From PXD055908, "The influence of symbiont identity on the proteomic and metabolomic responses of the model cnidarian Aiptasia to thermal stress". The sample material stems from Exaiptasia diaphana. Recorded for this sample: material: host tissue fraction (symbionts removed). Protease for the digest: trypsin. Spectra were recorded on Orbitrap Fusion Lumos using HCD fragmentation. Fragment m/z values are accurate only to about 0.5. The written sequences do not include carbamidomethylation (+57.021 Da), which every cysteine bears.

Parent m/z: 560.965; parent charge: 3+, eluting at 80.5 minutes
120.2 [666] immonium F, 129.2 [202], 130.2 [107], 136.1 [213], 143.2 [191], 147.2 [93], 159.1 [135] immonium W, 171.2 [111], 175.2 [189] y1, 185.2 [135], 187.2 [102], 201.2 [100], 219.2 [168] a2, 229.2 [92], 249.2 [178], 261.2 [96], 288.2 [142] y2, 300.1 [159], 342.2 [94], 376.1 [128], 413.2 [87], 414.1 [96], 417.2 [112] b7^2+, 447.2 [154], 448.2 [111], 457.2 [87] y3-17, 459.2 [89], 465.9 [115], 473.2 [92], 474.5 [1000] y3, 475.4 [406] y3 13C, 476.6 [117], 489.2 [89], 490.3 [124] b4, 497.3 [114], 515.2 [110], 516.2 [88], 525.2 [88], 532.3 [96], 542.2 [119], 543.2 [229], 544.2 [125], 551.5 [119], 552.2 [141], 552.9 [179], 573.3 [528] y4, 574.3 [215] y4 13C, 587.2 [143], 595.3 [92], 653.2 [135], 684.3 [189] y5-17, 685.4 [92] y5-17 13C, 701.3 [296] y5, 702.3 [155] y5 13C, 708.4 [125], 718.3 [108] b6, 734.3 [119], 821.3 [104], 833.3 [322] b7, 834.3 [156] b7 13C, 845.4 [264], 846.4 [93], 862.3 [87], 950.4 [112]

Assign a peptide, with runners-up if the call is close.
FVKDLDDFQVWLR
Chance of being right: 0.99

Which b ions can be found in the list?
b4, b6 and b7.

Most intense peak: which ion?
The identity of the m/z 474.5 peak is y3: the last 3 residues (WLR), charge 1+.

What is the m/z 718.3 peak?
The peak at m/z 718.3 belongs to b6, i.e. the first 6 residues (FVKDLD), charge 1+.